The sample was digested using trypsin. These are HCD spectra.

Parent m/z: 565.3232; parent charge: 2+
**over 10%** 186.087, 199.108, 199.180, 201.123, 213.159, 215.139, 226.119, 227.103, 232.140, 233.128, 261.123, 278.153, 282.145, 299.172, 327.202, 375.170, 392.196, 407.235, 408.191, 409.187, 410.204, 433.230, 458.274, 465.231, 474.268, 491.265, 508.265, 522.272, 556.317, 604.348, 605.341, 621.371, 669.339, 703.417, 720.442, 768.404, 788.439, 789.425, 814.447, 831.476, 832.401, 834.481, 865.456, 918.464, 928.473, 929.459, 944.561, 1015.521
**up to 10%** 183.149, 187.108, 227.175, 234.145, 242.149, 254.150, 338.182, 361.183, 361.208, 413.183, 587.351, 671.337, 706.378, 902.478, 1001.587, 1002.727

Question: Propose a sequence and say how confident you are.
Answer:
  QGLQVLVNMK (prob. 99%)

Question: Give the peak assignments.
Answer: 278.153 is y2, 392.196 is y3, 491.265 is y4, 604.348 is y5, 703.417 is y6, 831.476 is y7, 944.561 is y8, 1001.587 is y9, 186.087 is b2, 299.172 is b3, 261.123 is y2-NH3, 375.170 is y3-NH3, 814.447 is y7-NH3, 282.145 is b3-NH3, 410.204 is b4-NH3, 621.371 is b6-H2O, 720.442 is b7-H2O, 834.481 is b8-H2O, 556.317 is prec-H2O 2+, 327.202 is int(LVN)
Probable co-eluting peptide: SLPYFIM(+15.99)SR, charge 2, m/z 565.29; its peaks: 201.123 is b2, 409.187 is y3, 522.272 is y4, 669.339 is y5, 832.401 is y6, 929.459 is y7